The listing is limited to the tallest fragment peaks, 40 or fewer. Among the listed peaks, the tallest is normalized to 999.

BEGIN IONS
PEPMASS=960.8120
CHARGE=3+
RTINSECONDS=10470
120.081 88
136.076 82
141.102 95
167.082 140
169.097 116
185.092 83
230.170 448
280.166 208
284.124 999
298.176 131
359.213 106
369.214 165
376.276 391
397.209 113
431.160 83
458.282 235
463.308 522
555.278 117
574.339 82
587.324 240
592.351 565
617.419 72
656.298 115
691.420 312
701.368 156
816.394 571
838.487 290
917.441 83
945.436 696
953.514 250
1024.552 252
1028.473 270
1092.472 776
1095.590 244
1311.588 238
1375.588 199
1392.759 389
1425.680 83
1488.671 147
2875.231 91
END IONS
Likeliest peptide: [+229.1629]-EVENDEM[+15.9949]PADLPSLAADFVESK[+229.1629] - 99%
Mods: a TMT 6/10/11-plex tag on the N-terminus, oxidation on M7 and a TMT 6/10/11-plex tag on K22 | Formula: C119[13C]8H200N26[15N]2O45S | Theoretical neutral mass: 2879.4152 Da | Precursor error: -0.4 ppm | Bonds covered: 17 of 21 | Protein match: Albumin (ALB, P02768) | Protein's organism: Homo sapiens
Peak assignments:
ion	m/z
imm F	120.081
PA-CO internal	141.102
PS-H2O internal	167.082
PA internal	169.097
PS internal	185.092
intact tag	230.170
LPS-H2O internal	280.166
PAD internal	284.124
LPS internal	298.176
b1	359.213
PSLA internal	369.214
y1	376.276
PADL internal	397.209
M[+15.9949]PAD internal	431.160
b2	458.282
y2	463.308
PSLAAD internal	555.278
y3-H2O	574.339
b3	587.324
y3	592.351
y4	691.420
b4	701.368
b5	816.394
y5	838.487
a6	917.441
b6	945.436
y6	953.514
y7	1024.552
b7-CH4SO	1028.473
b7	1092.472
y8	1095.590
b10-CH4SO	1311.588
b10	1375.588
y11	1392.759
b11	1488.671

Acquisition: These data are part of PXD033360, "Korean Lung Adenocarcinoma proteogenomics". Sample origin: Homo sapiens. Sample details: material: lung tissue; clinical group: never-smoker lung adenocarcinoma without EGFR or ALK alteration; extract: tryptic peptides, high-pH reversed-phase fraction, global proteome; fraction: 14. For digestion, trypsin was used. Measured on Q Exactive (HCD).